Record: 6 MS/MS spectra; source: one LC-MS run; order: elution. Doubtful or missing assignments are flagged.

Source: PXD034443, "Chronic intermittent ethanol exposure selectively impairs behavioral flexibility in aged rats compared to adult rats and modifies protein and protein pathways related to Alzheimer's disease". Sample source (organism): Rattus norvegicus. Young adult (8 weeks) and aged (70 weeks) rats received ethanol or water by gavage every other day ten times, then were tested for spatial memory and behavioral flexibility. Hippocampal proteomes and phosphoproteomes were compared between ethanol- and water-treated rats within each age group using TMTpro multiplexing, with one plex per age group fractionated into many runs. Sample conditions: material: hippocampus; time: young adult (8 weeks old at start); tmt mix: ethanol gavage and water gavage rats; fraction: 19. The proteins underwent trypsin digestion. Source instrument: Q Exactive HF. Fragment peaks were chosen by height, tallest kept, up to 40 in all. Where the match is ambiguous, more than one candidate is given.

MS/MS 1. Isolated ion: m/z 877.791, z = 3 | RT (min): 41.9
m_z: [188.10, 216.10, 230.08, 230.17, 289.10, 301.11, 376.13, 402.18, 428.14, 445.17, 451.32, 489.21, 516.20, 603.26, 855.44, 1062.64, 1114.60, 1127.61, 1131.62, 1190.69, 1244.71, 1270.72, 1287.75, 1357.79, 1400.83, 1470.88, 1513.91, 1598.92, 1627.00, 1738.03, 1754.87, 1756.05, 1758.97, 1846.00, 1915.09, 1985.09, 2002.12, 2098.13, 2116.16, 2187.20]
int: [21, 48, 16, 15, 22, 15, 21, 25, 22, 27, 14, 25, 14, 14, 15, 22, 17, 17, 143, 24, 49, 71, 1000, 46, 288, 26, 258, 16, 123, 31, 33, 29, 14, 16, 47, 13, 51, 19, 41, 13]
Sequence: NTNDANSC(+57.02)QIIIPQNQVNRK(+304.21) (very strong, 99%)
Observed mass: 2630.351 Da
Residues the ladder does not order: N1-T2, N3-D4, C8-Q9, N15-R19
Fragment matches: y1 +K(+304.21) at 451.32, y6 at 1062.64, y7 +Q at 1190.69, y8 +P at 1287.75, y9 +I at 1400.83, y10 +I at 1513.91, y11 +I at 1627.00, y13 +C(+57.02)Q at 1915.09, y14 +S at 2002.12, y15 +N at 2116.16, y16 +A at 2187.20, b2 +NT at 216.10, b4 +ND at 445.17, b5 +A at 516.20, y8-17 at 1270.72, y12-17 at 1738.03, y14-17 at 1985.09, y15-18 at 2098.13, b4-17 at 428.14, a2 at 188.10, internal ND at 230.08, internal C(+57.02)Q at 289.10, internal NDA at 301.11, internal SC(+57.02)Q at 376.13, internal C(+57.02)QI at 402.18, internal SC(+57.02)QI at 489.21

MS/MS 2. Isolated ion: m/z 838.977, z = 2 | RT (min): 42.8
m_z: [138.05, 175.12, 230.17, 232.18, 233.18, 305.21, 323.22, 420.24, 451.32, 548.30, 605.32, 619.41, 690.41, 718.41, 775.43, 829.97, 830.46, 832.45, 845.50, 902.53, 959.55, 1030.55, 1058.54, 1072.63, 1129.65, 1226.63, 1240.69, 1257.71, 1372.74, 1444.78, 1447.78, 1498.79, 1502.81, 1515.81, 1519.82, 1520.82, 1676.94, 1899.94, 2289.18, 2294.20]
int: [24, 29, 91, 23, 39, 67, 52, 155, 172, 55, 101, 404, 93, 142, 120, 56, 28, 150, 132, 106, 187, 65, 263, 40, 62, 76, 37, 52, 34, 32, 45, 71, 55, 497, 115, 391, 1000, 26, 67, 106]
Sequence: (+304.21)-N(+0.98)QGLGGPEPAK(+304.21) (very strong, 99%)
Protein: Microtubule-associated protein 6 (Map6, Q63560)
Location: 813-823
Observed mass: 1675.939 Da
Residues the ladder does not order: P7-E8, P9-A10
Fragment matches: y1 +K(+304.21) at 451.32, y3 +PA at 619.41, y5 +PE at 845.50, y6 +G at 902.53, y7 +G at 959.55, y8 +L at 1072.63, y9 +G at 1129.65, y10 +Q at 1257.71, b1 +(+304.21)-N(+0.98) at 420.24, b2 +Q at 548.30, b3 +G at 605.32, b4 +L at 718.41, b5 +G at 775.43, b6 +G at 832.45, b8 +PE at 1058.54, b10 +PA at 1226.63, y10-17 at 1240.69, a4 at 690.41, a8 at 1030.55, prec-18^2 at 829.97, prec-17^2 at 830.46, prec at 1676.94, intact tag at 305.21

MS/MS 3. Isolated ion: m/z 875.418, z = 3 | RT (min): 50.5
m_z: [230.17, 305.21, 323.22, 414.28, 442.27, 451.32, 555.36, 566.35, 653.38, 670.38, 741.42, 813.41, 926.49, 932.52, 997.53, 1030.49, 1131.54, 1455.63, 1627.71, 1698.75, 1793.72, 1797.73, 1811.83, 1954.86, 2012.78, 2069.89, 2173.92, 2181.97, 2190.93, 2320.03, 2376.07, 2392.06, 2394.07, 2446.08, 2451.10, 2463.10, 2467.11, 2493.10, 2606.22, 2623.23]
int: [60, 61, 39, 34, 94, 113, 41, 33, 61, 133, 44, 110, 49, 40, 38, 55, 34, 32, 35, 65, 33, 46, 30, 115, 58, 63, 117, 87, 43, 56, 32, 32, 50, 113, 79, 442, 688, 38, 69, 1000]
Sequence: unidentified
Observed mass: 2623.232 Da

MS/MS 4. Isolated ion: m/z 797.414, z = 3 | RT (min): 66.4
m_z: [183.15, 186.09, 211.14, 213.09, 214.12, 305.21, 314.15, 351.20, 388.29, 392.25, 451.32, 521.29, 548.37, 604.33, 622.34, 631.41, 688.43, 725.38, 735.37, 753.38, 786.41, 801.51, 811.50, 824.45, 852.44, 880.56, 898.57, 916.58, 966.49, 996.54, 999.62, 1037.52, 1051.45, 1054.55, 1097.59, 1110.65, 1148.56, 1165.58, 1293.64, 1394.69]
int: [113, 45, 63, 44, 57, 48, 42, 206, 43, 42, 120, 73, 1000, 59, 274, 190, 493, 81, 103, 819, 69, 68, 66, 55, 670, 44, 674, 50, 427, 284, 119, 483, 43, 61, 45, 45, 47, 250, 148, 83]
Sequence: (+304.21)-SETMVNAQQTPLGT(+79.97)PK(+304.21) (very strong, 99%)
Protein: Paralemmin-1 (Palm, Q920Q0)
Location: 132-147
Observed mass: 2389.220 Da
Residues the ladder does not order: P11-L12, G13-T14
Fragment matches: y1 +K(+304.21) at 451.32, y2 +P at 548.37, y4 +GT(+79.97) at 786.41, y6 +PL at 996.54, y7 +T at 1097.59, b1 +(+304.21)-S at 392.25, b2 +E at 521.29, b3 +T at 622.34, b4 +M at 753.38, b5 +V at 852.44, b6 +N at 966.49, b7 +A at 1037.52, b8 +Q at 1165.58, b9 +Q at 1293.64, b10 +T at 1394.69, y3-98 at 631.41, y4-98 at 688.43, y5-98 at 801.51, y6-98 at 898.57, y7-98 at 999.62, b3-18 at 604.33, b4-18 at 735.37, b8-17 at 1148.56, a4 at 725.38, a5 at 824.45, internal PL-28 at 183.15, internal NA at 186.09, internal PL at 211.14, internal VN at 214.12, internal NAQ at 314.15, intact tag at 305.21

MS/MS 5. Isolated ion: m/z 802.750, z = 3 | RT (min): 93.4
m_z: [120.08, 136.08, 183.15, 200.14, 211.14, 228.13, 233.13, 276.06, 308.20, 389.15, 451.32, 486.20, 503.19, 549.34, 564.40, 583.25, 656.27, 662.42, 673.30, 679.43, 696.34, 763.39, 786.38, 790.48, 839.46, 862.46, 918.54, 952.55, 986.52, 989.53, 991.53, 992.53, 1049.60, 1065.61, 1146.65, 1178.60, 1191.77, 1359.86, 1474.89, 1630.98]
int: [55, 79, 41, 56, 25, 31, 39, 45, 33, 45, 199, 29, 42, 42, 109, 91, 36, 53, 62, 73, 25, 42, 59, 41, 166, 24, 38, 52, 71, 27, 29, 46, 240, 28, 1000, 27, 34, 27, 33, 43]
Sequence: NLC(+57.02)DLGIVDPYPPLC(+57.02)DIK(+304.21) (very strong, 99%)
Observed mass: 2405.228 Da
Residues the ladder does not order: N1-L2, C3-D4, L5-G6, V8-Y11
Fragment matches: y1 +K(+304.21) at 451.32, y2 +I at 564.40, y3 +D at 679.43, y4 +C(+57.02) at 839.46, y5 +L at 952.55, y6 +P at 1049.60, y7 +P at 1146.65, b2 +NL at 228.13, b4 +C(+57.02)D at 503.19, b6 +LG at 673.30, b7 +I at 786.38, b6-17 at 656.27, a2 at 200.14, internal PL-28 at 183.15, internal PL at 211.14, internal C(+57.02)D at 276.06, internal PPL at 308.20, internal LC(+57.02)D at 389.15, internal PLC(+57.02)D at 486.20, internal PPLC(+57.02)D at 583.25, internal PPLC(+57.02)DI at 696.34, immonium Y at 136.08

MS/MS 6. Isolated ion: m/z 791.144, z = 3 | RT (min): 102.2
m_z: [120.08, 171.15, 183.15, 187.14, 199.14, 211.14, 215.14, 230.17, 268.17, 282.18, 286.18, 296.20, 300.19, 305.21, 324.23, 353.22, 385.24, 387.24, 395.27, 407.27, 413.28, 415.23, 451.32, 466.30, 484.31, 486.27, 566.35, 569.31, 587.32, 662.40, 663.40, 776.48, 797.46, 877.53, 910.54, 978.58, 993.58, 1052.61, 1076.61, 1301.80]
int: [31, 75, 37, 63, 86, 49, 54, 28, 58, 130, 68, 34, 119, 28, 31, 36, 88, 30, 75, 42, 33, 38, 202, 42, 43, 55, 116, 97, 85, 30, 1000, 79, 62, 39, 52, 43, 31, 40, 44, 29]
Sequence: VVTIAPGLFATPLLTTLPDK(+304.21) (very strong, 99%)
Protein: 3-hydroxyacyl-CoA dehydrogenase type-2 (Hsd17b10, O70351)
Location: 193-212
Observed mass: 2370.410 Da
Residues the ladder does not order: P6-T11, P12-L14
Fragment matches: y1 +K(+304.21) at 451.32, y2 +D at 566.35, y3 +P at 663.40, y4 +L at 776.48, y5 +T at 877.53, y6 +T at 978.58, y9 +PLL at 1301.80, b2 +VV at 199.14, b3 +T at 300.19, b4 +I at 413.28, b5 +A at 484.31, b3-18 at 282.18, b4-18 at 395.27, b5-18 at 466.30, b11-18 at 1052.61, a2 at 171.15, internal PL-28 at 183.15, internal TI-28 at 187.14, internal PL at 211.14, internal TI at 215.14, internal PGL at 268.17, internal TIA at 286.18, internal PLL at 324.23, internal VTIA at 385.24, internal PGLF at 415.23, internal PGLFA at 486.27, internal PGLFAT at 587.32, immonium F at 120.08, intact tag at 305.21